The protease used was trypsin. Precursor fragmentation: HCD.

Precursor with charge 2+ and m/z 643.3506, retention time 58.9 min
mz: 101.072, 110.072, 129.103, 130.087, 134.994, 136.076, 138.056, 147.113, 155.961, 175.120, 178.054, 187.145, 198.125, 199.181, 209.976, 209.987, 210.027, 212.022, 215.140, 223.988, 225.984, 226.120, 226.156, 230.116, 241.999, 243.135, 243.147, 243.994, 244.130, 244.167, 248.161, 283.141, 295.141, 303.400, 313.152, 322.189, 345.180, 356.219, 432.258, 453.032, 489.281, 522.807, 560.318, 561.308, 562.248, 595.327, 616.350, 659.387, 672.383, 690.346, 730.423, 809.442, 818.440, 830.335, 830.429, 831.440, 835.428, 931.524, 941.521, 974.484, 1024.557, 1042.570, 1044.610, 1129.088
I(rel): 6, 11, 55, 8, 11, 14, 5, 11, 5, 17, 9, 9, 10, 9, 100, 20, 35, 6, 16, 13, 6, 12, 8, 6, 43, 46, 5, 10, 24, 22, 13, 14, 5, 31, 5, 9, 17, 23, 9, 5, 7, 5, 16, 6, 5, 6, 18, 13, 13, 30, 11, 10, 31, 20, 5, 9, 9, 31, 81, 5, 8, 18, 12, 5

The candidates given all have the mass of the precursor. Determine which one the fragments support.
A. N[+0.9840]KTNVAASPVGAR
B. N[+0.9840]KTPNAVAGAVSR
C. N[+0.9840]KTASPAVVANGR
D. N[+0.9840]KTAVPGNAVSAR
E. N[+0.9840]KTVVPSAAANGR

Candidate B, N[+0.9840]KTPNAVAGAVSR.

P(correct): 0.99
What each peak is: 175.120 [y1]; 432.258 [y4]; 489.281 [y5]; 560.318 [y6]; 659.387 [y7]; 730.423 [y8]; 941.521 [y10]; 1042.570 [y11]; 244.130 [b2]; 345.180 [b3]; 226.120 [b2-H2O]; 283.141 [int. PNA]; 295.141 [int. TPN-H2O]; 313.152 [int. TPN]